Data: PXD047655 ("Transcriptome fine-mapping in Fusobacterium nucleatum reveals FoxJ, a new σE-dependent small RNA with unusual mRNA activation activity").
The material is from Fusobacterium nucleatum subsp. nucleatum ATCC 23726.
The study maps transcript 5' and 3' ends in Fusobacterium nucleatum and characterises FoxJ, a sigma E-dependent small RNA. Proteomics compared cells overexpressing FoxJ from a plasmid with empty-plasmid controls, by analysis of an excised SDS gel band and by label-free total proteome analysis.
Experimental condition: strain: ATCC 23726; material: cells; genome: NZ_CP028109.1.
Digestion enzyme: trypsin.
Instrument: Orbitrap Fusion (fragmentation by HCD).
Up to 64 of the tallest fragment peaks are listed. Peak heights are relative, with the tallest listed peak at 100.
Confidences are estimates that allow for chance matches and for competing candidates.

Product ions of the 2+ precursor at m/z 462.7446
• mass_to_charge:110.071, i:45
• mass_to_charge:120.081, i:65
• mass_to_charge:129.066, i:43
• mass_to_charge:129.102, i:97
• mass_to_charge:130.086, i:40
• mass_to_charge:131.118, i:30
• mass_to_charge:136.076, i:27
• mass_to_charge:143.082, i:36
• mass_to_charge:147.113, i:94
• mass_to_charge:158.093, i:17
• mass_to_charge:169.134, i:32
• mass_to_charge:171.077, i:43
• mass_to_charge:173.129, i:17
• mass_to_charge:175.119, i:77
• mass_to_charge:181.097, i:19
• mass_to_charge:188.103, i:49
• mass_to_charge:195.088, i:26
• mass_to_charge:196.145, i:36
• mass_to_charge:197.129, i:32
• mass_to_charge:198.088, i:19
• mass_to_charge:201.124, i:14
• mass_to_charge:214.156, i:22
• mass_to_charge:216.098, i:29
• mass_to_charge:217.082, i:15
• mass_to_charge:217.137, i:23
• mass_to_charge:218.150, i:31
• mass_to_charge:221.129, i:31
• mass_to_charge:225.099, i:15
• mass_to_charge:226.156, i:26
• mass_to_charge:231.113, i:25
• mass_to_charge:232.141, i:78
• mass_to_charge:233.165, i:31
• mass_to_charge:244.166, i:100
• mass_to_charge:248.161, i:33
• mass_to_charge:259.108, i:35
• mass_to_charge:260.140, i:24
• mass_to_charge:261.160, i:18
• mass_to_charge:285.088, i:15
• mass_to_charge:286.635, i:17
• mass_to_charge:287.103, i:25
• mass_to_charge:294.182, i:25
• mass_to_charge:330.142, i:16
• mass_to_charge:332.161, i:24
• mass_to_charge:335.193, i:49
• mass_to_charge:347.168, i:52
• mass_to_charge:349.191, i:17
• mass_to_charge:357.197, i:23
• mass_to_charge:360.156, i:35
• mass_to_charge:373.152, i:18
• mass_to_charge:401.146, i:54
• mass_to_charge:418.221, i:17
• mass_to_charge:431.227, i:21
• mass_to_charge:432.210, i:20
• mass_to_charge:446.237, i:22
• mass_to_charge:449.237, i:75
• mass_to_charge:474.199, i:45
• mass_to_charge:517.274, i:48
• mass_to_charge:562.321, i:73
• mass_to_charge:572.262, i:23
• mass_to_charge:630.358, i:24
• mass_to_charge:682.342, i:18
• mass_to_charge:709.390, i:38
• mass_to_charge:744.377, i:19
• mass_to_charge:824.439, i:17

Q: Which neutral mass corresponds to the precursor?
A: The m/z less the proton mass (1.00728), all multiplied by 2, is 923.475 Da.

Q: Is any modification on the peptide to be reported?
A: The answer is no.

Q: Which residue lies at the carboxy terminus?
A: Lysine (K).

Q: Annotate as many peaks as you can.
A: 147.113: y(1), 248.161: y(2), 335.193: y(3), 449.237: y(4), 562.321: y(5), 709.390: y(6), 216.098: b(2), 129.102: y(1)-H2O, 130.086: y(1)-NH3, 431.227: y(4)-H2O, 432.210: y(4)-NH3, 198.088: b(2)-H2O, 188.103: a(2), 120.081: immonium F

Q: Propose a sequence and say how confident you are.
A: {"NTFINSTK": "99%"}

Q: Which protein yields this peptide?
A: Methylenetetrahydrofolate--tRNA-(uracil-5-)-methyltransferase TrmFO (trmFO, Q8REM9), residues 313 to 320.

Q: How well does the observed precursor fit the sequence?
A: Compared with the calculated m/z (462.7429), the error amounts to +3.7 ppm.

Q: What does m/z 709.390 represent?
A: m/z 709.390: y(6), the last 6 residues (FINSTK), charge 1+.